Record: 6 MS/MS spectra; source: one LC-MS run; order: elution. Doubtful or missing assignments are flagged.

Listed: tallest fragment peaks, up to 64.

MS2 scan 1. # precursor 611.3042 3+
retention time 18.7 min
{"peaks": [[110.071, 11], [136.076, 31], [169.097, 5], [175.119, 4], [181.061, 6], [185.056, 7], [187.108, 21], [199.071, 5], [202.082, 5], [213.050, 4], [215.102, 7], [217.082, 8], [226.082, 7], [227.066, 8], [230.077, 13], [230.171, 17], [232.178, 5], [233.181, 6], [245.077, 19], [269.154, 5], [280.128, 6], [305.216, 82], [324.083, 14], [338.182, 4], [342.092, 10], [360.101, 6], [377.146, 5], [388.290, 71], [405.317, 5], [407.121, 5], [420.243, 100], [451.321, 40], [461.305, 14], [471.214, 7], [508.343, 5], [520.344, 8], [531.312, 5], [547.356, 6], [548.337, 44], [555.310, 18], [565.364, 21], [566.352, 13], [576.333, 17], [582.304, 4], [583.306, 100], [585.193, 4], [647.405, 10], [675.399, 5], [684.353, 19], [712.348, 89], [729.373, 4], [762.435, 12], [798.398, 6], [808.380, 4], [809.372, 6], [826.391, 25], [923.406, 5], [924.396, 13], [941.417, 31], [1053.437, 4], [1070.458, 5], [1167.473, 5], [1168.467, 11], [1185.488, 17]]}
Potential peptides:
- [TMTpro]-DYENDEDVN[Ammonia-loss]K[TMTpro]	40%
- another sequence or form	60%
Assignments:
420.243,b1
583.306,b2
712.348,b3
305.216,cleaved tag
548.337,y2
451.321,y1
941.417,b5
136.076,Y immonium
826.391,b4
187.108,int. DV-CO
245.077,int. DE
684.353,a3
555.310,a2
1185.488,b7
924.396,b5-NH3
230.077,int. ND
762.435,y4
1168.467,b7-NH3
647.405,y3
342.092,int. DED-H2O
227.066,int. DE-H2O
217.082,int. DE-CO
215.102,int. DV
798.398,a4
360.101,int. DED
809.372,b4-NH3
1167.473,b7-H2O
531.312,y2-NH3
923.406,b5-H2O
1070.458,b6
202.082,int. ND-CO
1053.437,b6-NH3
808.380,b4-H2O

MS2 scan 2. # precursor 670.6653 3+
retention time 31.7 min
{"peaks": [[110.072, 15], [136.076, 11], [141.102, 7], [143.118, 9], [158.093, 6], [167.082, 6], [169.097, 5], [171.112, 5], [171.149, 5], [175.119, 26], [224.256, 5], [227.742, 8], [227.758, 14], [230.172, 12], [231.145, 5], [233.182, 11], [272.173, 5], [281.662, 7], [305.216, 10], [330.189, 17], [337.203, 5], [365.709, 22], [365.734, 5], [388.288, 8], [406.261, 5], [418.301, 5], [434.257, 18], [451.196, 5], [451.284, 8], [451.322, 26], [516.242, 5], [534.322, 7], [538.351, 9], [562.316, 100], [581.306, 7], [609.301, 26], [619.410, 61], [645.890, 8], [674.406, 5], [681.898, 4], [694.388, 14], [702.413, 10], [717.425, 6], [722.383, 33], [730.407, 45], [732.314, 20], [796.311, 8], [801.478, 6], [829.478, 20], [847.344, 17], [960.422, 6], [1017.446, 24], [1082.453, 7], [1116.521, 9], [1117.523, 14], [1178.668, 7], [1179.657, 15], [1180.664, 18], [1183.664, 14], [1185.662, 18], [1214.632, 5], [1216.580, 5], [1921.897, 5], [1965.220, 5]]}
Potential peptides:
- [TMTpro]-EQPAVVGLDSEEM[Oxidation]ER with an M+1 precursor	99%
Formula: C77[13C]7H138N20[15N]2O32S | Matched intensity: 42% | Order not fixed by the main ion series: P3-A4, V6-D9, S10-E12, M13-E14
Assignments:
562.316,b2
730.407,b4
175.119,y1
1017.446,y9-CH4SO
732.314,y6-CH4SO
829.478,b5
434.257,b1
847.344,y7-CH4SO
1117.523,y10-CH4SO isotope
305.216,cleaved tag
702.413,a4
1116.521,y10-CH4SO
796.311,y6
534.322,a2
158.093,y1-NH3
801.478,a5
960.422,y8-CH4SO
406.261,a1
451.196,y3
516.242,y4-CH4SO

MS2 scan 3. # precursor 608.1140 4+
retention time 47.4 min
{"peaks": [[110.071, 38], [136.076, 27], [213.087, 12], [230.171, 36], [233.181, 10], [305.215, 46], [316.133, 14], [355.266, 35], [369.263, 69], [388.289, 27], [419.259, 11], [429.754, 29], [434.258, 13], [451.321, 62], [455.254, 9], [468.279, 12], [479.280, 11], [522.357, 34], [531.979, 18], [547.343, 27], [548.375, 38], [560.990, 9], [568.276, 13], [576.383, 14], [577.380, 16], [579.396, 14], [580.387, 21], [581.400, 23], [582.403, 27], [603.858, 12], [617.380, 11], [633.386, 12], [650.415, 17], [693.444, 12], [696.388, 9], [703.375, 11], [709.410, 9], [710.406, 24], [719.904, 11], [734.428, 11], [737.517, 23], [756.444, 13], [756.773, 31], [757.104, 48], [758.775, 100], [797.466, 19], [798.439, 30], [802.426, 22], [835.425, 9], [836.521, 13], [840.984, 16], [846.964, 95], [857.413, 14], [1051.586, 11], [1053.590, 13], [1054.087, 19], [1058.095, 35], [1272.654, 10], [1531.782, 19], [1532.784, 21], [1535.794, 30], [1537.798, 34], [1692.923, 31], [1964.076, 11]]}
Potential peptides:
- [TMTpro]-K[TMTpro]PPLLNNADSVQAK[TMTpro] + a sodium ion in place of a proton (+21.982 Da) (site open)	90%
Assignments:
846.964,y13^2
369.263,b1^2
451.321,y1
305.215,cleaved tag
522.357,y2
1692.923,y13
798.439,y12^2
737.517,b1
797.466,b9^2
650.415,y3
840.984,b10^2
579.396,b5^2
836.521,y5
633.386,y3-NH3
693.444,b7^2
603.858,p-NH3^4
1272.654,y9

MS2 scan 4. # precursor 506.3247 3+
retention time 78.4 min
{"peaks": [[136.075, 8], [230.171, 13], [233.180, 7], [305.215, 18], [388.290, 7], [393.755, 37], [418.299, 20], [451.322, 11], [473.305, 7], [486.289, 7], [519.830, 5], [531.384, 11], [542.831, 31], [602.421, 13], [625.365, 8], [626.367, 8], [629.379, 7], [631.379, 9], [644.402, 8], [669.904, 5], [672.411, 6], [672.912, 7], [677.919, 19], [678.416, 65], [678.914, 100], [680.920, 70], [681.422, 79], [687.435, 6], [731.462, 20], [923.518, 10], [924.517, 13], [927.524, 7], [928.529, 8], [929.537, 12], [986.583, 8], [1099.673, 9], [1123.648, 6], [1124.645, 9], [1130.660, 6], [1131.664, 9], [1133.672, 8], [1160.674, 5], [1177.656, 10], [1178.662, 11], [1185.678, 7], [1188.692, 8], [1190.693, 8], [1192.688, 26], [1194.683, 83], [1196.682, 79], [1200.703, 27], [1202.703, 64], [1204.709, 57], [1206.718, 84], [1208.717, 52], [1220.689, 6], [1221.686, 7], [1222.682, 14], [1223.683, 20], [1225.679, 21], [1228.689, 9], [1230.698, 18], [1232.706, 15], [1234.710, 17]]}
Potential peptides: none found

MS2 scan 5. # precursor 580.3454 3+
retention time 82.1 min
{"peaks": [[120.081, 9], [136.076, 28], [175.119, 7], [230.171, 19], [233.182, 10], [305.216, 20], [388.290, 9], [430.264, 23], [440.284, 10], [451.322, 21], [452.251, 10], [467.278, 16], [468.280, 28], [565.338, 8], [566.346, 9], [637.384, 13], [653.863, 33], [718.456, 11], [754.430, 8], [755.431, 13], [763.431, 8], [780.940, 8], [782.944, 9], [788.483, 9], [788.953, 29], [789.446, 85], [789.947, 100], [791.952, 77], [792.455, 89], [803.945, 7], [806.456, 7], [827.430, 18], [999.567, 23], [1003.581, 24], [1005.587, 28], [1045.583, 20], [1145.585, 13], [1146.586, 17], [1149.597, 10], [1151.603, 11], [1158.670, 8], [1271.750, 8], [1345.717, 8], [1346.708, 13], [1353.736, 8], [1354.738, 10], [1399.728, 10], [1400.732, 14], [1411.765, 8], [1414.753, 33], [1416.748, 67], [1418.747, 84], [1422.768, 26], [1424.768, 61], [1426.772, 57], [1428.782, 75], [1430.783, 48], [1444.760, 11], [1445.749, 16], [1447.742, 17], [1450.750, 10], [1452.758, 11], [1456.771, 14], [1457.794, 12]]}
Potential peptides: none found

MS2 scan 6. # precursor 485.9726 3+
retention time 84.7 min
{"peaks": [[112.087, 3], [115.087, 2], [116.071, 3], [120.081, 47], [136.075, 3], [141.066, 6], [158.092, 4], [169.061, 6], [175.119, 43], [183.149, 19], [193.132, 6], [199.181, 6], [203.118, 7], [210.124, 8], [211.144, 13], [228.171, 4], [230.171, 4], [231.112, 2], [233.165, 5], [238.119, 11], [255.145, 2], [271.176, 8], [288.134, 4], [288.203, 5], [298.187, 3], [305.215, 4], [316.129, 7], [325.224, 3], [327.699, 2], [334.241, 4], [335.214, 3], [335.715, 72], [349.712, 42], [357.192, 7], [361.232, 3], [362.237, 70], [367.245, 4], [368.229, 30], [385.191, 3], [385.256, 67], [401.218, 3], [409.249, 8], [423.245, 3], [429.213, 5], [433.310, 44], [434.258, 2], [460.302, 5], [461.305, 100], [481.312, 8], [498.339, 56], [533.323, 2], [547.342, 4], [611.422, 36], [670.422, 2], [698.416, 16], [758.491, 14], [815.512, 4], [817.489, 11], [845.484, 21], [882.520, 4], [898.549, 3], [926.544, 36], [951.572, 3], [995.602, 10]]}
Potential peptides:
- [TMTpro]-GVPT[Dehydrated]GFILPIR	90%
Formula: C64[13C]7H115N15[15N]2O15 | Matched intensity: 72% | Order not fixed by the main ion series: none
Assignments:
461.305,b2
362.237,b1
385.256,y3
498.339,y4
120.081,F immonium
433.310,a2
175.119,y1
611.422,y5
368.229,y3-NH3
845.484,b6
183.149,int. LP-CO
698.416,b5
758.491,y6
211.144,int. LP
238.119,int. PT[Dehydrated]G
817.489,a6
995.602,y9
271.176,y2-NH3
481.312,y4-NH3
141.066,int. T[Dehydrated]G
193.132,y3^2
288.203,y2
305.215,cleaved tag
815.512,y7
334.241,a1
288.134,int. T[Dehydrated]GF
158.092,y1-NH3
367.245,y3-H2O
401.218,int. T[Dehydrated]GFI
898.549,y8
112.087,R-NH3 immonium
670.422,a5

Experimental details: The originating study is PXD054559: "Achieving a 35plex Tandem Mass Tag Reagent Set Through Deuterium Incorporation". The sample originates from Homo sapiens. Conditions of this sample: material: cells. Proteins were cut into peptides with trypsin. Which fragmentation method? HCD.